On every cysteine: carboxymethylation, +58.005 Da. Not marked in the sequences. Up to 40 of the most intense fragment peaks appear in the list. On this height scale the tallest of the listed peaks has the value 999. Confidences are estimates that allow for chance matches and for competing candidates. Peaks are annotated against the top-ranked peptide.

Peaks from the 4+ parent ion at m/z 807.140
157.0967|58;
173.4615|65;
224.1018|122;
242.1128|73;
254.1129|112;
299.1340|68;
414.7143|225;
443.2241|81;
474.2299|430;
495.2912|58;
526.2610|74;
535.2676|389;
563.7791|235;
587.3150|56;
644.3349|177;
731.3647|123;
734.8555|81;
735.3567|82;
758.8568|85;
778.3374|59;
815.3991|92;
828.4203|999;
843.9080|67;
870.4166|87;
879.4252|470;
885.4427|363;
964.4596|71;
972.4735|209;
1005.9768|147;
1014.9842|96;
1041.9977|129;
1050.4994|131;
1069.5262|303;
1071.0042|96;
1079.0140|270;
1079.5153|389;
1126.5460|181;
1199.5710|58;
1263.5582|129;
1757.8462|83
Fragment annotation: 157.0967 internal GV | 224.1018 b3-H2O | 242.1128 b3 | 299.1340 b4 | 414.7143 y8²⁺ | 443.2241 y9²⁺ | 474.2299 y4 | 495.2912 internal PGVLGA | 526.2610 y11-H2O²⁺ | 535.2676 y11²⁺ | 563.7791 y12²⁺ | 587.3150 y5 | 644.3349 y6 | 731.3647 y7 | 734.8555 y16²⁺ | 735.3567 y16²⁺ 13C | 758.8568 b17²⁺ | 778.3374 b9 | 815.3991 b18²⁺ | 828.4203 y8 | 843.9080 b19²⁺ | 870.4166 b20-H2O²⁺ | 879.4252 b20²⁺ | 885.4427 y9 | 964.4596 b22²⁺ | 972.4735 y10 | 1005.9768 b23-H2O²⁺ | 1014.9842 b23²⁺ | 1041.9977 b24-NH3²⁺ | 1050.4994 b24²⁺ | 1069.5262 y11 | 1079.0140 b25²⁺ | 1079.5153 b25²⁺ 13C | 1126.5460 y12 | 1199.5710 b28²⁺ | 1263.5582 b14 | 1757.8462 b20
Peptide call: GPSGPP[Oxidation]GPDGNKGEPGVLGAP[Oxidation]GTAGPSGPSGLP[Oxidation]GER
Est. probability: 60%

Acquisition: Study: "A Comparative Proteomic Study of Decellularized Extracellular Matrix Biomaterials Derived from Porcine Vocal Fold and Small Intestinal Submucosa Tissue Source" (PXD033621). Organism: Sus scrofa. Sample details: material: vocal fold; treatment: decellularized. Proteins were proteolysed with trypsin. MS/MS acquired on Orbitrap Fusion.